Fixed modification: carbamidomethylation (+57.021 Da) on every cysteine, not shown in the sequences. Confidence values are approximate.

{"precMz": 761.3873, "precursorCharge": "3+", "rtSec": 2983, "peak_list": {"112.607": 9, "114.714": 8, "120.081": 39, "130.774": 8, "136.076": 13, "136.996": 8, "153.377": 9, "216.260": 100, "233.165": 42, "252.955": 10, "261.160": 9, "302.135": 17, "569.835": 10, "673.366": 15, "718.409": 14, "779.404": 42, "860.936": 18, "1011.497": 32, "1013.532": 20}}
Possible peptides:
1. FLSDVYPDGFKGHTLTLSER: probable
Modifications: none; Formula: C104H156N26O32; Precursor mass error: +1.0 ppm; Share of listed intensity explained: 62%; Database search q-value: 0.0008; Precursor neutral mass: 2281.140 Da
What each peak is:
* 120.081 = immonium F
* 136.076 = immonium Y
* 233.165 = a2
* 261.160 = b2
* 302.135 = internal SDV
* 673.366 = y12²⁺
* 718.409 = y6
* 779.404 = y14²⁺
* 860.936 = y15²⁺
* 1011.497 = y18²⁺
* 1013.532 = y9

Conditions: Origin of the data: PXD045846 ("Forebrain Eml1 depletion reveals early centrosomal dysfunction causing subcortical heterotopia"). In terms of species, the sample is from Mus musculus. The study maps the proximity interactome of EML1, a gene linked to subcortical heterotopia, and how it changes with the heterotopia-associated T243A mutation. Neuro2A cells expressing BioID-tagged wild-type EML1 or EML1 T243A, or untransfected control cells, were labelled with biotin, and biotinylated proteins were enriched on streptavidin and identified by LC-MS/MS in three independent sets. Proteolysis: trypsin. Spectra were acquired by HCD fragmentation; the instrument was Q Exactive.